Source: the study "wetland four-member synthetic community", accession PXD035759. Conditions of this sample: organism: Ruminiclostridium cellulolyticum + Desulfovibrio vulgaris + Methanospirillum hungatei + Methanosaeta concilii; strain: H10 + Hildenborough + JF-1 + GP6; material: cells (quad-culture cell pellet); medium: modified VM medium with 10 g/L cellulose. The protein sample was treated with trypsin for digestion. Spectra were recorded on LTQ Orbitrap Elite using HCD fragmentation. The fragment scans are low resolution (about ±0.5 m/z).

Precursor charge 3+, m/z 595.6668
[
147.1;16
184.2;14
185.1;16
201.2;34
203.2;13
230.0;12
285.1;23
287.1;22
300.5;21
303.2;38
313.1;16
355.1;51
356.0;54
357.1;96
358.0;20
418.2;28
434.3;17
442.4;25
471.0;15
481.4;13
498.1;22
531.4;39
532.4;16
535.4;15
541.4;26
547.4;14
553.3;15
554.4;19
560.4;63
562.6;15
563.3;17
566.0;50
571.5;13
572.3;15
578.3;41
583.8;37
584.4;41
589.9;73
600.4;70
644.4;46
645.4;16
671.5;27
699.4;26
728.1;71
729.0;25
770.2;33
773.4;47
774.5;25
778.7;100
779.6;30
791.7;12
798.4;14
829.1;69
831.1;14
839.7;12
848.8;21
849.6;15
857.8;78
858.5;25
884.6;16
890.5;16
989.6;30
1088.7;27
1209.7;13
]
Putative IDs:
1. AGTTLRINGQELIDGVK	very high, 99%
Formula: C76H133N23O26; Calculated mass: 1783.9792 Da; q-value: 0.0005; Protein match: Peptidase S1 and S6 chymotrypsin/Hap (Ccel_1938, B8I3E3); Specificity: one end was not made by the enzyme
Annotated peaks: 147.1 y1, 230.0 b3, 303.2 y3, 418.2 y4, 531.4 y5, 532.4 y5 isotope, 571.5 b11(2+), 572.3 a6 or y16(3+), 589.9 precursor-H2O(3+), 600.4 b6, 644.4 y6, 645.4 y6 isotope, 671.5 y12(2+), 728.1 y13(2+), 770.2 b15(2+), 773.4 y7, 774.5 y7 isotope, 778.7 y14(2+), 829.1 y15(2+), 857.8 y16(2+), 884.6 b9